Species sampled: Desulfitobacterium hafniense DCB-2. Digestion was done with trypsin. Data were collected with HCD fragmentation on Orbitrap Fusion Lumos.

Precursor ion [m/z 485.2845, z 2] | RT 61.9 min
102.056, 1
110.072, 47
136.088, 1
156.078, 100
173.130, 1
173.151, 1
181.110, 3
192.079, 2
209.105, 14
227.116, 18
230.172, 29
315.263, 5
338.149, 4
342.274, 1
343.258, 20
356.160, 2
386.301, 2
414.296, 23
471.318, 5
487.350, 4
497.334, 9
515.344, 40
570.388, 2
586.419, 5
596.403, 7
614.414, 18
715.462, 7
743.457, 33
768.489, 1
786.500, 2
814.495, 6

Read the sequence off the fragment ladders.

The precursor ion at m/z 485.2845 carries charge 2+, so its neutral mass is 968.554 Da.

y ions, from the C-terminus, starting at water plus a proton (19.018):
y1 156.078: +137.060 = H
y2 227.116: +71.038 = A
y3 356.160: +129.044 = E
From the final y ion to the whole peptide (MH+): 613.40 = a gap of unknown composition

b ladder (N-terminus first), start = proton (1.007):
b1 343.258: +342.251 = L/I with the terminal +229.16
b2 414.296: +71.038 = A
b3 515.344: +101.048 = T
b4 614.414: +99.070 = V
b5 743.457: +129.043 = E
b6 814.495: +71.038 = A
(MH+ - H2O) less the final b ion: 137.06 = H

Matched to [TMT6plex]-IATVEAH, 968.549 Da calc. These steps cannot tell L from I.

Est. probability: 99%
What each peak is: [(156.08, "y1"), (110.07, "imm H"), (515.34, "b3"), (743.46, "b5"), (230.17, "tag ion"), (414.30, "b2"), (343.26, "b1"), (227.12, "y2"), (614.41, "b4"), (209.11, "y2-18"), (497.33, "b3-18"), (715.46, "a5"), (596.40, "b4-18"), (814.50, "b6"), (586.42, "a4"), (315.26, "a1"), (338.15, "y3-18"), (487.35, "a3"), (386.30, "a2"), (356.16, "y3"), (786.50, "a6"), (102.06, "imm E")]